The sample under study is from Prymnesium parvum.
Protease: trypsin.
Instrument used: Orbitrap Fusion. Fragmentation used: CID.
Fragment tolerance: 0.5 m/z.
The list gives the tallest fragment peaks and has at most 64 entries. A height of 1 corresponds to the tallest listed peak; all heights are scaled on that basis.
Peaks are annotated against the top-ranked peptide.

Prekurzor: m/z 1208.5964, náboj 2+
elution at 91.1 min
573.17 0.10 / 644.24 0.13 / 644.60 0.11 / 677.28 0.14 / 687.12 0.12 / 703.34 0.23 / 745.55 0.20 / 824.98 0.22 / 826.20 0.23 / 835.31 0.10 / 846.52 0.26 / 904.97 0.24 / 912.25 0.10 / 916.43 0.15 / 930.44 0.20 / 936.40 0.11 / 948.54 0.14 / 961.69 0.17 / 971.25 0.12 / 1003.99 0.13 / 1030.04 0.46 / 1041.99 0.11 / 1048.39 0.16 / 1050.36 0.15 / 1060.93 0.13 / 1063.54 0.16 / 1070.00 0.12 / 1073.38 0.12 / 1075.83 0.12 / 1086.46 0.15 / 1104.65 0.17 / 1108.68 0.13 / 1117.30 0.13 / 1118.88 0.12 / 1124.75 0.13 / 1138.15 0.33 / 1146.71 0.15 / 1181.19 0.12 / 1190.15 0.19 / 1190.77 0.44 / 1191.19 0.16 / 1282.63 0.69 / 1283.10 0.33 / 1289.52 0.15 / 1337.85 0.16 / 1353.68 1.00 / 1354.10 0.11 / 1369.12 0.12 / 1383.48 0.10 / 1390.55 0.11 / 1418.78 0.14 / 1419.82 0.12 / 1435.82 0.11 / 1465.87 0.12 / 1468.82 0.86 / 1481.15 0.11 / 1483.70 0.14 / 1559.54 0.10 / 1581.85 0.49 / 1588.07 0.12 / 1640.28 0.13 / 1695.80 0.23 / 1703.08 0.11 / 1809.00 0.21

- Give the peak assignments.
  - y5, 644.24
- b6-H2O, 703.34
- y6, 745.55
- b7, 835.31
- y7, 846.52
- y16++, 904.97
- b8-H2O, 930.44
- b8, 948.54
- y18++, 1030.04
- b9, 1063.54
- y11, 1282.63
- y12, 1353.68
- y13, 1468.82
- y14, 1581.85
- y15, 1695.80
- y16, 1809.00

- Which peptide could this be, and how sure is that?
  ELDSYLNIDAPTTHTTQLIDR 0.99

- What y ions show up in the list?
  y5, y6, y7, y11, y12, y13, y14, y15, y16 and y18.

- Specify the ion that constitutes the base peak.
  The ion observed at m/z 1353.68 is y12. It represents the last 12 residues (APTTHTTQLIDR), charge 1+.

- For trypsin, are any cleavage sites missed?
  No, none.

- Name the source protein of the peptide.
  EF-hand domain-containing protein 1 (AB1Y20_007669, A0AB34IVV9), residues 339 to 359.